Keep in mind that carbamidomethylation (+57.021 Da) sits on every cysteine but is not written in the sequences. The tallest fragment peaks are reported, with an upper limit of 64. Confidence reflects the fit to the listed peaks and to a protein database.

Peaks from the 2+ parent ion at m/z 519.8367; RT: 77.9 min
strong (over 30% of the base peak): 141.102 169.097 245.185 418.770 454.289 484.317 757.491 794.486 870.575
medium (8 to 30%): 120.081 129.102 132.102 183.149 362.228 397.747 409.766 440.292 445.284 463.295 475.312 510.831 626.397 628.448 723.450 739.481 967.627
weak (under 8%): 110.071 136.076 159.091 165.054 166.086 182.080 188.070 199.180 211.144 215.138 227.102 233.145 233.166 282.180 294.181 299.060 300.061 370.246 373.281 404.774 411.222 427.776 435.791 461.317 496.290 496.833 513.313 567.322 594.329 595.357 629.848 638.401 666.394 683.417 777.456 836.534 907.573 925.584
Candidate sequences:
  APIERVKLL (secure, 99%)
Modifications: none
Formula: C48H87N13O12
Theoretical neutral mass: 1037.6597 Da
Precursor mass error: -0.8 ppm
Explained intensity: 70%
Bond coverage: 8 of 8
Residues whose order the peaks leave open: none
Matched peaks: 132.10 y1, 141.10 a2, 169.10 b2, 183.15 int PI-CO, 211.14 int PI, 245.19 y2, 282.18 b3, 370.25 y6-H2O(2+), 373.28 y3, 397.75 b7(2+), 411.22 b4, 435.79 y7(2+), 445.28 b8-H2O(2+), 454.29 b8(2+), 475.31 y8-H2O(2+), 484.32 y8(2+), 496.29 int PIER, 510.83 p-H2O(2+), 513.31 int ERVK, 567.32 b5, 595.36 int PIERV, 628.45 y5, 638.40 a6, 666.39 b6, 723.45 int PIERVK, 739.48 y6-H2O, 757.49 y6, 777.46 b7-NH3, 794.49 b7, 870.58 y7, 907.57 b8, 967.63 y8

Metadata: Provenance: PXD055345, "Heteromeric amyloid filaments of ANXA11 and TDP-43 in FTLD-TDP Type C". The sample under study is from Homo sapiens. Recorded for this sample: material: prefrontal cortex, sarkosyl-insoluble filament extract; clinical group: FTLD-TDP type C; extract: sarkosyl-insoluble, chymotrypsin digest; fraction: 1. For digestion, chymotrypsin was used. Instrument used: Q Exactive Plus. Fragmentation used: HCD.